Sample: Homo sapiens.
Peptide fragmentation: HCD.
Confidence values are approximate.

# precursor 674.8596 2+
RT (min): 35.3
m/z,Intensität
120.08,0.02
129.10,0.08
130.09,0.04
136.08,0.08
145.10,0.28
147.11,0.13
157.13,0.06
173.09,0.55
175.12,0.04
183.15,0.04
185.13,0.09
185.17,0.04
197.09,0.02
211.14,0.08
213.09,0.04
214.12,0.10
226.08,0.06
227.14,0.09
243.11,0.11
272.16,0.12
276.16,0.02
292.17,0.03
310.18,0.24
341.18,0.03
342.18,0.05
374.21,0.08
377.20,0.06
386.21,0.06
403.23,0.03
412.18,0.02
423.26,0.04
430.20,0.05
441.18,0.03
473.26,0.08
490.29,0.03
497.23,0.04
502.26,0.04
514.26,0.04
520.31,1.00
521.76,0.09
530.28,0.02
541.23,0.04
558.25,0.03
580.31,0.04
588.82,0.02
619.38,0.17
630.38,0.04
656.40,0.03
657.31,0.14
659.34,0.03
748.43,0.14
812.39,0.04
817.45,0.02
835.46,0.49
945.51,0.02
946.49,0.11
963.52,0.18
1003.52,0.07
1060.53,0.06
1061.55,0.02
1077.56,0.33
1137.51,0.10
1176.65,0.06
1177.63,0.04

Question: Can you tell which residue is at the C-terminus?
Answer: Lysine, symbol K.

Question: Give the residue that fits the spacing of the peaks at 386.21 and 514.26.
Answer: The gap equals 128.05 and corresponds to glutamine (Q), which has a residue mass of 128.06.

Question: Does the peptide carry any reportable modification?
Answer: No, nothing to report.

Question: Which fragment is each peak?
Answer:
* 520.31 = y4
* 173.09 = b2
* 835.46 = y7
* 1077.56 = y9
* 145.10 = a2
* 310.18 = y2
* 963.52 = y8
* 619.38 = y5
* 748.43 = y6
* 147.11 = y1
* 272.16 = b3
* 946.49 = y8-NH3
* 243.11 = internal NQ
* 214.12 = internal VN
* 129.10 = y1-H2O
* 374.21 = internal PLY
* 136.08 = Imm-Y
* 473.26 = y8-H2O^2
* 211.14 = internal PL
* 386.21 = b4
* 1060.53 = y9-NH3
* 342.18 = internal VNQ
* 130.09 = y1-NH3
* 514.26 = b5
* 580.31 = y10-NH3^2
* 183.15 = internal PL-CO
* 423.26 = y3
* 812.39 = b8-NH3
* 497.23 = b5-NH3
* 292.17 = y2-H2O
* 817.45 = y7-H2O
* 945.51 = y8-H2O
* 530.28 = y9-H2O^2
* 588.82 = y10^2

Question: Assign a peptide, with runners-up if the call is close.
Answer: TAVNQSEVPLYK (very high, 99%)

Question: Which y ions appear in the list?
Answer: y1, y2, y3, y4, y5, y6, y7, y8, y9 and y10.

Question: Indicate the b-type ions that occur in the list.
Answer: b2, b3, b4 and b5.

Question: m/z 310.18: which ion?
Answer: m/z: 310.18 | Ion: y2 | Description: the last 2 residues (YK), charge 1+

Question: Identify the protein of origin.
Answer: Telomerase-binding protein EST1A (SMG6, Q86US8), residues 1069 to 1080.